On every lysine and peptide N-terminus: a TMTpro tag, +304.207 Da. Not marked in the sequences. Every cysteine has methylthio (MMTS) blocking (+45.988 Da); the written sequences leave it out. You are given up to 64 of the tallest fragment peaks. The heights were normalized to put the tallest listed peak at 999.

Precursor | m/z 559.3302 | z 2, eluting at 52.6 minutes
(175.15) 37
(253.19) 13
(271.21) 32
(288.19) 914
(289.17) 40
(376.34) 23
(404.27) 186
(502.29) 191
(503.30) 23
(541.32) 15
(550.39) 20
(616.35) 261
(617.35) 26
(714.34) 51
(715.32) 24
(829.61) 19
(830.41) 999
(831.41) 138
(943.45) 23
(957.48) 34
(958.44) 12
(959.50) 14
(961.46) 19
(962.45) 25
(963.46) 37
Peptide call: VPDVDIR, firm
PTMs: only the fixed ones
Mass error: -0.5 ppm
Share of listed intensity explained: 91%
Protein match: Neuroblast differentiation-associated protein AHNAK (AHNAK, Q09666)
Organism: Homo sapiens
Annotated peaks: y1 (175.15), y2-17 (271.21), y2 (288.19), a1 (376.34), b1 (404.27), y4 (502.29), y4 iso1 (503.30), parent-18^2+ (550.39), b3 (616.35), y6 (714.34), b5 (830.41), b5 iso1 (831.41), b6 (943.45)

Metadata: Sample origin: Homo sapiens. Enzymatic digestion was performed using trypsin. Fragmentation was carried out by CID, with Orbitrap Fusion Lumos as the instrument. Fragment masses are of low resolution, good to about 0.5 m/z.